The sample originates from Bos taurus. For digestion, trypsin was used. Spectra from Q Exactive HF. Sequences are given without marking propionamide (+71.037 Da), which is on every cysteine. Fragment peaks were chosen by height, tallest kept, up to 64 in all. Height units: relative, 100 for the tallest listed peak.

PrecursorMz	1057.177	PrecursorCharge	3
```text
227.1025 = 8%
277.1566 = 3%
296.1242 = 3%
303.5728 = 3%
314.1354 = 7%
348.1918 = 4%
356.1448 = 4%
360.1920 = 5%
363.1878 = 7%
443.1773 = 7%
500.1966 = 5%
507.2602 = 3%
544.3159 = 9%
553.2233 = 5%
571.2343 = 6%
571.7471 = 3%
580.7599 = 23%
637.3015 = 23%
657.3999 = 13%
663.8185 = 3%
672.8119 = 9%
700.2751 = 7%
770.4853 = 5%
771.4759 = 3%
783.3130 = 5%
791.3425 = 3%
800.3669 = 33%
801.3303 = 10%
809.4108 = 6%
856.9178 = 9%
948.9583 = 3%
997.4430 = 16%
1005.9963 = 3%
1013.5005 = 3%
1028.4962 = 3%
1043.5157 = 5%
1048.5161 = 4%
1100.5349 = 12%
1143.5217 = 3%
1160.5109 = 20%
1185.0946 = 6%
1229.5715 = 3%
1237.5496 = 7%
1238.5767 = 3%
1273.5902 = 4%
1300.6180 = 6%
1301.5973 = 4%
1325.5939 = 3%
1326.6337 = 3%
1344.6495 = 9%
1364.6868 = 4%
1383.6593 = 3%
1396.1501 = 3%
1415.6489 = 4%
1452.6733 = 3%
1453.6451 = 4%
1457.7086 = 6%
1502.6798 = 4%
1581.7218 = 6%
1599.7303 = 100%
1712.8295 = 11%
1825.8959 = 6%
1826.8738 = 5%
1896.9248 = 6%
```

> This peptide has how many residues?
Number of residues: 30.

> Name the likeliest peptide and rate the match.
1) SPEEGAETPVYLALLPSDAEGPHGEFISEK (probable)
2) PSEEGAETPVYLALLPSDAEGPHGEFISEK (unlikely)

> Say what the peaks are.
y15 1599.73; y15++ 800.37; b11 1160.51; b10 997.44; internal-PVYLAL 657.40; y10 1100.53; y16 1712.83; b8 801.33; internal-PVYLA 544.32; y16++ 856.92; b13 1344.65; internal-PE 227.10; b7 700.28; b4 443.18; b3 314.14; y3 363.19; y22++ 1185.09; y12 1300.62; y17 1825.90; b6 571.23; y18 1896.92; y7 809.41; y15-H2O 1581.72; b14 1457.71; b5 500.20; b8-H2O 783.31; b6-H2O 553.22; y9 1043.52; internal-PVY 360.19; y13 1415.65; internal-PEE 356.14; y14 1502.68; b12 1273.59; internal-YLA 348.19; b3-H2O 296.12; y11 1229.57; b13-H2O 1326.63; internal-YL 277.16; y18++ 948.96